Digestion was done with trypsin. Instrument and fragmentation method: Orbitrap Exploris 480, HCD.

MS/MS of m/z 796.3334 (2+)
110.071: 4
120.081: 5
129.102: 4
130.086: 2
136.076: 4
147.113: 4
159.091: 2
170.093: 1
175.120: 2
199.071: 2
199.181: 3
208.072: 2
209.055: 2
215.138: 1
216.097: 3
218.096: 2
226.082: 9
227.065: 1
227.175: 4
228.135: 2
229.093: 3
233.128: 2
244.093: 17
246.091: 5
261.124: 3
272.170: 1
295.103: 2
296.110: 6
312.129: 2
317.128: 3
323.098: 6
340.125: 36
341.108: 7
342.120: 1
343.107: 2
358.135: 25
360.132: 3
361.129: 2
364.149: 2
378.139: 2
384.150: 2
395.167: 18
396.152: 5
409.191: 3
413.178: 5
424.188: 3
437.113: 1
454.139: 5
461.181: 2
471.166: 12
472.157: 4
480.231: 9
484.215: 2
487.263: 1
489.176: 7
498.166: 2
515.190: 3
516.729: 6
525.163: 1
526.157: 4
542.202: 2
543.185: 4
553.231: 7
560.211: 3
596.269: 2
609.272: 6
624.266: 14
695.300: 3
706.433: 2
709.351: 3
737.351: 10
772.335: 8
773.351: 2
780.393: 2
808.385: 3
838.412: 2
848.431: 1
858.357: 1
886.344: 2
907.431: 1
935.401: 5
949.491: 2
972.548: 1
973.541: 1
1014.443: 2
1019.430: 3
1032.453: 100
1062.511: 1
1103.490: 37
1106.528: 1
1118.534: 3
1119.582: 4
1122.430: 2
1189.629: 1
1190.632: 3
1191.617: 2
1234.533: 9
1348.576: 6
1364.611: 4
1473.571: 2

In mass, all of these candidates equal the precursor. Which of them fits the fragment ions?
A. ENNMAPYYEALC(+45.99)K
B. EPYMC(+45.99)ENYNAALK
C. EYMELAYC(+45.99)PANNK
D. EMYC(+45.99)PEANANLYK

Which one? A, ENNMAPYYEALC(+45.99)K. The number of matched b and y ions is 16 for A, 1 for B, 1 for C and 1 for D.

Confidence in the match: confident
Ion assignments:
| m/z | ion |
|---|---|
| 129.102 | y(1)-H2O |
| 130.086 | y(1)-NH3 |
| 136.076 | imm Y |
| 147.113 | y(1) |
| 216.097 | a(2) |
| 218.096 | internal NM-CO |
| 226.082 | b(2)-H2O |
| 227.065 | b(2)-NH3 |
| 229.093 | internal NN |
| 233.128 | internal PY-CO |
| 244.093 | b(2) |
| 246.091 | internal NM |
| 261.124 | internal PY |
| 296.110 | y(2) |
| 317.128 | internal NMA |
| 340.125 | b(3)-H2O |
| 341.108 | b(3)-NH3 |
| 358.135 | b(3) |
| 360.132 | internal NNM |
| 364.149 | internal YEA |
| 409.191 | y(3) |
| 424.188 | internal PYY |
| 461.181 | a(4) |
| 471.166 | b(4)-H2O |
| 480.231 | y(4) |
| 489.176 | b(4) |
| 516.729 | y(8)(2+) |
| 542.202 | b(5)-H2O |
| 543.185 | b(5)-NH3 |
| 553.231 | internal PYYE |
| 560.211 | b(5) |
| 609.272 | y(5) |
| 624.266 | internal PYYEA |
| 737.351 | internal PYYEAL |
| 772.335 | y(6) |
| 935.401 | y(7) |
| 1014.443 | y(8)-H2O |
| 1032.453 | y(8) |
| 1103.490 | y(9) |
| 1234.533 | y(10) |
| 1348.576 | y(11) |